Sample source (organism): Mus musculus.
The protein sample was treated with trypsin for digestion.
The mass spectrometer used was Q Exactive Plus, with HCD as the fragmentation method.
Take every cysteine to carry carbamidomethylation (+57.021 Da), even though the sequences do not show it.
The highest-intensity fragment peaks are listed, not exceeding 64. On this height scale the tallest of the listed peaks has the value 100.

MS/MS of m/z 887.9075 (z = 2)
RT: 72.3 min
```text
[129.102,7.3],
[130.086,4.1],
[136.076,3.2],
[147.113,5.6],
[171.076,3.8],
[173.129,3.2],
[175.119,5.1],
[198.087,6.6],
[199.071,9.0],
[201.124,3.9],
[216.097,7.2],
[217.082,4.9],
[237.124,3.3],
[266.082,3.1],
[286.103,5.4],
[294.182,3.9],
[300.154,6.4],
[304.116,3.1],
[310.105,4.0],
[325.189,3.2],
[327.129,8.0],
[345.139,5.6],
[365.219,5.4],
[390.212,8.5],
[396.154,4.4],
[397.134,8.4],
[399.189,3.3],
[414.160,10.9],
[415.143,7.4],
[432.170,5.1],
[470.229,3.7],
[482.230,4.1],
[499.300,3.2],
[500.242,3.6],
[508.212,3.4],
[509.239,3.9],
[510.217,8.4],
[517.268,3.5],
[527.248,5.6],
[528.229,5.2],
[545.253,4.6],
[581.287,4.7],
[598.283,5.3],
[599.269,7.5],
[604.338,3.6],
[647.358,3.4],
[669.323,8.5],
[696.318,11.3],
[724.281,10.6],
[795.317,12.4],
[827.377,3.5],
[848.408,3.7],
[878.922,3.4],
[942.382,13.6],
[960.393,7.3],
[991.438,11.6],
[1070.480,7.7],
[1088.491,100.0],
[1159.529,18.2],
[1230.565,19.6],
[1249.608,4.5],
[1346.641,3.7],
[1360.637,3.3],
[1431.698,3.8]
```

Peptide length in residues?
Peptide length = 17 residues.

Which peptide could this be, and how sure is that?
1. QSESIAAPPVASEDMDK | fairly confident

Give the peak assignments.
129.102 -> y1-H2O, 130.086 -> y1-NH3, 147.113 -> y1, 173.129 -> internal SI-CO, 198.087 -> b2-H2O, 199.071 -> b2-NH3, 201.124 -> internal SI, 216.097 -> b2, 217.082 -> internal SE, 286.103 -> internal SES-H2O, 294.182 -> internal PPV, 304.116 -> internal SES, 327.129 -> b3-H2O, 345.139 -> b3, 365.219 -> internal APPV, 414.160 -> b4-H2O, 415.143 -> b4-NH3, 432.170 -> b4, 508.212 -> y4, 527.248 -> b5-H2O, 528.229 -> b5-NH3, 545.253 -> b5, 598.283 -> b6-H2O, 599.269 -> b6-NH3, 669.323 -> b7-H2O, 724.281 -> y6, 795.317 -> y7, 991.438 -> y9, 1070.480 -> y10-H2O, 1088.491 -> y10, 1159.529 -> y11, 1230.565 -> y12, 1249.608 -> b13-H2O

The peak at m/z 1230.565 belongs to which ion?
The m/z 1230.565 peak is y12, meaning the last 12 residues (AAPPVASEDMDK), charge 1+.

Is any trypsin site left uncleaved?
No missed cleavages.